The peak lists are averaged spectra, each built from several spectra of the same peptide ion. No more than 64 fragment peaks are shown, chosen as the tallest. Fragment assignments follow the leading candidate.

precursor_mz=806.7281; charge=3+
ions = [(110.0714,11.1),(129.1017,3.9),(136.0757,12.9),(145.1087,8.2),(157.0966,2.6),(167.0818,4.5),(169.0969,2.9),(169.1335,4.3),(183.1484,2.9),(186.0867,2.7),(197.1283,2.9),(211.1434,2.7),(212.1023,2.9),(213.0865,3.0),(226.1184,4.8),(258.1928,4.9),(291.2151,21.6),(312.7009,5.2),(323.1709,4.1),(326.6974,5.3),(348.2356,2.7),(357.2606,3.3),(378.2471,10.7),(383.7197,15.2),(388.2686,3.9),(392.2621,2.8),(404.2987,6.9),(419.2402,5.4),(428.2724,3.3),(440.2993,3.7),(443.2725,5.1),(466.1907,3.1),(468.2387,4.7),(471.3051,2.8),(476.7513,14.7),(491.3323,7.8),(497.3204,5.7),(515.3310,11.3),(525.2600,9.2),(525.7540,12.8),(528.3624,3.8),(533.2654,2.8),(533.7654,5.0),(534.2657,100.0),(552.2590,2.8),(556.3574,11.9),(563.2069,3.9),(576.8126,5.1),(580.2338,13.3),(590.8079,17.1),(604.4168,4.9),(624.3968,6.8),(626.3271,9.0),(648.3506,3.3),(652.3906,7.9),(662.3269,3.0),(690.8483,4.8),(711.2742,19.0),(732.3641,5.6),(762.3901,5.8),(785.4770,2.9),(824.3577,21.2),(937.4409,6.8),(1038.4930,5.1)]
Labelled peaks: 466.1907 is y3, 580.2338 is y4, 711.2742 is y5, 824.3577 is y6, 937.4409 is y7, 1038.4930 is y8, 258.1928 is b1, 357.2606 is b2, 515.3310 is b4, 652.3906 is b5, 326.6974 is b5++, 383.7197 is b6++, 419.2402 is b7++, 476.7513 is b8++, 534.2657 is b9++, 590.8079 is b10++, 626.3271 is b11++, 690.8483 is b12++, 563.2069 is y4-NH3, 440.2993 is b3-H2O, 497.3204 is b4-H2O, 468.2387 is b8-NH3++, 525.2600 is b9-H2O++, 525.7540 is b9-NH3++, 732.3641 is b13-H2O++, 624.3968 is a5, 186.0867 is int NA, 110.0714 is Imm-H, 145.1087 is whole tag
Peptide matches:
- [iTRAQ4plex]-LVTGHNADDLAETILMNMC[Carbamidomethyl]R (0.99)
Cleavages seen: 16 of 19
Order not fixed by the main ion series: T3-G4, M18-R20

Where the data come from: Biological source: Plasmodium falciparum. Tandem mass spectra were obtained by HCD.